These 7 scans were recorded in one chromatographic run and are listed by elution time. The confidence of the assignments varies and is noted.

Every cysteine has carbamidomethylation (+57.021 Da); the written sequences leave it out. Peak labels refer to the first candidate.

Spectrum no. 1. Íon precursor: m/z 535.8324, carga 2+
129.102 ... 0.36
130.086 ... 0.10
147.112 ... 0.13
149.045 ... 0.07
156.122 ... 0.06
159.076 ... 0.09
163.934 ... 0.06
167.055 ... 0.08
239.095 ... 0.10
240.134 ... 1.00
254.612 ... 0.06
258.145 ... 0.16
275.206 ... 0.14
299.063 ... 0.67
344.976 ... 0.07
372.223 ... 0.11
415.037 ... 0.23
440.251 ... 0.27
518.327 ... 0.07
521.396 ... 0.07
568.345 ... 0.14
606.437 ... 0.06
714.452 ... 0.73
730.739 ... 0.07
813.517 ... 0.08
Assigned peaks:
y1+ +K: 147.112
y2+ +K: 275.206
y4+ +KD: 518.327
y6+ +PV: 714.452
y7+ +V: 813.517
b2+ +AS: 159.076
b3+ +V: 258.145
y1-H2O+: 129.102
y1-NH3+: 130.086
y3-H2O+: 372.223
b3-H2O+: 240.134
PVKD internal: 440.251
PVKDK internal: 568.345
Sequences that fit:
1) ASVVPVKDKK: 99%
Calculated monoisotopic mass: 1069.6495 Da
Bonds covered: 6 of 9
Source protein: Isoform 2 of ATP synthase F(0) complex subunit f, mitochondrial (ATP5MF, P56134-2)
Protein's organism: Homo sapiens
Measured neutral mass: 1069.650 Da
Residues the ladder does not order: A1-S2, P5-V6, K7-D8

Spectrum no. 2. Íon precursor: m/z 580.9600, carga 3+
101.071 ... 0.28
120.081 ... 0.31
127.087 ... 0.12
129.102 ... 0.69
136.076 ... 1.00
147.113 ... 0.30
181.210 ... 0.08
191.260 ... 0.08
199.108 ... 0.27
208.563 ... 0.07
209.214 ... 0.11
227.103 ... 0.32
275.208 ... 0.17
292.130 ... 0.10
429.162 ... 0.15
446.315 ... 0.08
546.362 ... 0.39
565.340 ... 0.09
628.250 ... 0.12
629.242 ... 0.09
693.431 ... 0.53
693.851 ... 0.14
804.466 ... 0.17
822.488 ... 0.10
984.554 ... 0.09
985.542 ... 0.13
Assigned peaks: no assignments
Sequences that fit: not identified
Measured neutral mass: 1739.858 Da

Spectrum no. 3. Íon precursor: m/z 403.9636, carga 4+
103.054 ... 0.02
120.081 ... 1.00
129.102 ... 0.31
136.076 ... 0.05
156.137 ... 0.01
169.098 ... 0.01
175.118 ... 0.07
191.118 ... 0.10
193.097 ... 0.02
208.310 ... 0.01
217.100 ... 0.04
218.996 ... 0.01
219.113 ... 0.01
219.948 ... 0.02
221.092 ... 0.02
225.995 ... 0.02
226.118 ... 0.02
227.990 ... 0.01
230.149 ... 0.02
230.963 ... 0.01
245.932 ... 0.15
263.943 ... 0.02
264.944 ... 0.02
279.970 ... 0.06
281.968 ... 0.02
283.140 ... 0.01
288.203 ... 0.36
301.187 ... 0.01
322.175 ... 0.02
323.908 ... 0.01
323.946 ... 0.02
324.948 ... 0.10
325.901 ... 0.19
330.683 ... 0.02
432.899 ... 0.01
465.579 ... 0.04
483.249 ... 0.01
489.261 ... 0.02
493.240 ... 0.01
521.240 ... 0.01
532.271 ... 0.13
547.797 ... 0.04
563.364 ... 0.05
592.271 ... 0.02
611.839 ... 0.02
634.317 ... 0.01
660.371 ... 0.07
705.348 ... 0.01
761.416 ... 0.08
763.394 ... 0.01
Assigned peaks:
y1+ +R: 175.118
y2+ +L: 288.203
y4+ +ED: 532.271
y5+ +K: 660.371
y5++: 330.683
y6+ +T: 761.416
y9++ +GYL: 547.797
y10++ +K: 611.839
y12+++ +GD: 465.579
y13+++ +A: 489.261
b2+ +FA: 219.113
y5-NH3++: 322.175
a2+: 191.118
GY-CO internal: 193.097
GY internal: 221.092
TK internal: 230.149
imm(F): 120.081
imm(Y): 136.076
Sequences that fit:
1) FAGDKGYLTKEDLR: 99%
Calculated monoisotopic mass: 1611.8257 Da
Bonds covered: 9 of 13
Source protein: Protein S100-A10 (S100A10, P60903)
Protein's organism: Homo sapiens
Measured neutral mass: 1611.825 Da
Residues the ladder does not order: G3-D4, G6-L8, E11-D12

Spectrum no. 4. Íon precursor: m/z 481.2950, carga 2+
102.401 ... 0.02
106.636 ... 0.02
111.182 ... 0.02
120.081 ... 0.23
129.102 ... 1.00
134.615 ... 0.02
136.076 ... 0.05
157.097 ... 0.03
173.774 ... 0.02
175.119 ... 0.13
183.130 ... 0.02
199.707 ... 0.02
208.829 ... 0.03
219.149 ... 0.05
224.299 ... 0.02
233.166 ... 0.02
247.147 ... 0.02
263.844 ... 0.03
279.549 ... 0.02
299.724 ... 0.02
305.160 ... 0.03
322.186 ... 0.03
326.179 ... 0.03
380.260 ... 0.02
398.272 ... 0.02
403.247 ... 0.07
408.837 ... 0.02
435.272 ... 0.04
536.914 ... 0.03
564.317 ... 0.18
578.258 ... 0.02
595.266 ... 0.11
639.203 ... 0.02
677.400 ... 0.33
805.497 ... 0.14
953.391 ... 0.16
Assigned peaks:
y1+ +R: 175.119
y2+ +F: 322.186
y3+ +I: 435.272
y4+ +E: 564.317
y5+ +L: 677.400
y6+ +K: 805.497
y6++: 403.247
b2+ +GV: 157.097
b4+ +KL: 398.272
y2-NH3+: 305.160
b4-H2O+: 380.260
a2+: 129.102
imm(F): 120.081
Sequences that fit:
1) GVKLEIFR: 99%
Calculated monoisotopic mass: 960.5757 Da
Bonds covered: 6 of 7
Source protein: Protein PET100 homolog, mitochondrial (PET100, P0DJ07)
Protein's organism: Homo sapiens
Measured neutral mass: 960.575 Da
Residues the ladder does not order: G1-V2

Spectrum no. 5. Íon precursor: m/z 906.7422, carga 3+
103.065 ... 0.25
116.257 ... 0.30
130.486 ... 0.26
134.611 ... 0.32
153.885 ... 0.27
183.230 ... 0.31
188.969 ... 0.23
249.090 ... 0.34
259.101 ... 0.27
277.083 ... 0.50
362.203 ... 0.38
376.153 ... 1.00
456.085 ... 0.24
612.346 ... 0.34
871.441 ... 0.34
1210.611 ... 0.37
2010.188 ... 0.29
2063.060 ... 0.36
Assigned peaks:
y4+: 362.203
y6+ +HL: 612.346
y8+ +MQ: 871.441
y11+ +PEL: 1210.611
b2+ +M[Oxidation]E: 277.083
b3+ +V: 376.153
a2+: 249.090
Sequences that fit:
1) M[Oxidation]EVGPTM[Oxidation]VGDEQSDPELMQHLGASK: 90%
Calculated monoisotopic mass: 2717.1983 Da
Bonds covered: 6 of 24
Source protein: GTP cyclohydrolase 1 feedback regulatory protein (GCHFR, P30047)
Protein's organism: Homo sapiens
Measured neutral mass: 2717.205 Da
Residues the ladder does not order: M1-E2, G4-D14, P15-L17, M18-Q19, H20-L21, G22-K25

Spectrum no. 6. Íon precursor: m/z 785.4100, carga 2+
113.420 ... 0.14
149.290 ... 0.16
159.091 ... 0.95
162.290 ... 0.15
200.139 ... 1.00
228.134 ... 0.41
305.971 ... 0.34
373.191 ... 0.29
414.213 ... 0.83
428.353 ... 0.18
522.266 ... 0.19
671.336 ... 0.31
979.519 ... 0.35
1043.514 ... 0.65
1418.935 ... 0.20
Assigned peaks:
y5+: 671.336
y8+ +PM[Oxidation]K: 1043.514
y8++: 522.266
b2+ +NI: 228.134
b3+ +W: 414.213
y8-CH4SO+: 979.519
a2+: 200.139
PM[Oxidation]K internal: 373.191
imm(W): 159.091
Sequences that fit:
1) NIWIPM[Oxidation]KPYYTK: 90%
Calculated monoisotopic mass: 1568.8061 Da
Bonds covered: 4 of 11
Source protein: ATP synthase F(0) complex subunit j, mitochondrial (ATP5MJ, P56378)
Protein's organism: Homo sapiens
Measured neutral mass: 1568.805 Da
Residues the ladder does not order: N1-I2, P5-K7, P8-K12

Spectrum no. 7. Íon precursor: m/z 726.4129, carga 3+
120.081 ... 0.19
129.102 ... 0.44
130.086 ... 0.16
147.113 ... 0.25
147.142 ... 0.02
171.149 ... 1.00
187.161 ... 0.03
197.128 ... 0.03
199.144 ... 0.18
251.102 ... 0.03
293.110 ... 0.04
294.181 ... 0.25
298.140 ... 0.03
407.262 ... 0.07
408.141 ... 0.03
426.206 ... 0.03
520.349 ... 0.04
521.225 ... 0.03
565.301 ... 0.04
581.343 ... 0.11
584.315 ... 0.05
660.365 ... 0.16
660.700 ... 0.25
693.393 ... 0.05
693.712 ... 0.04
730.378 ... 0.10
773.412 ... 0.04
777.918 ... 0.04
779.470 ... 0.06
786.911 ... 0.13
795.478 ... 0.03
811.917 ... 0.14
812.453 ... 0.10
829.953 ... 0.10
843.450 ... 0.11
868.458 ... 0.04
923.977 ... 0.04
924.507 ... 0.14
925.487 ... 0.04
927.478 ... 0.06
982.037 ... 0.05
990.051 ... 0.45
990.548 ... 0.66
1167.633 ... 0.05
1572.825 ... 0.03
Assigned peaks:
y1+ +K: 147.113
y2+ +F: 294.181
y3+ +L: 407.262
y4+ +I: 520.349
y6+ +YE: 812.453
y7+ +D: 927.478
y16++: 990.051
y16+++: 660.365
y17+++ +V: 693.393
b2+ +VV: 199.144
b7+: 779.470
y1-H2O+: 129.102
y1-NH3+: 130.086
a2+: 171.149
VP internal: 197.128
YE internal: 293.110
DYE internal: 408.141
DYEI internal: 521.225
PVRLD internal: 581.343
imm(F): 120.081
y16+++ isotope: 660.700
y16++ isotope: 990.548
Sequences that fit:
1) VVPVRLDLTEKDYEILFK: 90%
Calculated monoisotopic mass: 2176.2144 Da
Bonds covered: 9 of 17
Source protein: Gamma-glutamyl hydrolase (GGH, Q92820)
Protein's organism: Homo sapiens
Measured neutral mass: 2176.217 Da
Residues the ladder does not order: P3-D7, L8-K11, Y13-E14

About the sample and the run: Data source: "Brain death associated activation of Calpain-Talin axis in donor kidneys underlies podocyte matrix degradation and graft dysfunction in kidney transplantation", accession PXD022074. The sample originates from Homo sapiens. Sample conditions: run type: fraction series; material: kidney cortex biopsy, pooled; fraction: gel slice 24. Protein digestion was performed with trypsin. Acquisition instrument: Q Exactive HF.